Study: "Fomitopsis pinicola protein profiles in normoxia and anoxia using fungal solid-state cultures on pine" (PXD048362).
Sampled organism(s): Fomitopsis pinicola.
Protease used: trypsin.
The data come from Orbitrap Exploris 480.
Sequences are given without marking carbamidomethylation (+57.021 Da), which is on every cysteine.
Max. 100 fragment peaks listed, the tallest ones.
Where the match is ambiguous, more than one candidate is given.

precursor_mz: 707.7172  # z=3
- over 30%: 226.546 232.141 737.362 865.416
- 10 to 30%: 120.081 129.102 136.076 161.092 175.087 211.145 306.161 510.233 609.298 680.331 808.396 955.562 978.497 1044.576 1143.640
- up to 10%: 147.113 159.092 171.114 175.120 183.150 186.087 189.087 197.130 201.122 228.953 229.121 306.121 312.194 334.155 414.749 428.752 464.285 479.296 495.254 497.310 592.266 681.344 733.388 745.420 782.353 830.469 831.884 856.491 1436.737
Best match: TSPLTGKPVYVIGAGAVYDGR [99%]
Monoisotopic mass: 2120.1266 Da; Matched intensity: 59%; Cleavages seen: 12 of 20; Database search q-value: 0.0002; Source protein: Uncharacterized protein (FOMPIDRAFT_1047406, S8EDH0); Location: 186-206; Neutral mass: 2120.130 Da; Residues whose order the peaks leave open: T1-S2, P3-K7, P8-Y10, Y18-D19
Peak assignments: 175.120 y1; 232.141 y2; 510.233 y4; 609.298 y5; 680.331 y6; 737.362 y7; 808.396 y8; 865.416 y9; 978.497 y10; 1436.737 y14; 189.087 b2; 1044.576 b10; 1143.640 b11; 592.266 y5-NH3; 161.092 a2; 171.114 internal-IG; 183.150 internal-PL-CO; 186.087 internal-GAG; 197.130 internal-PV; 211.145 internal-PL; 312.194 internal-PLT; 497.310 internal-PLTGK; 136.076 immonium Y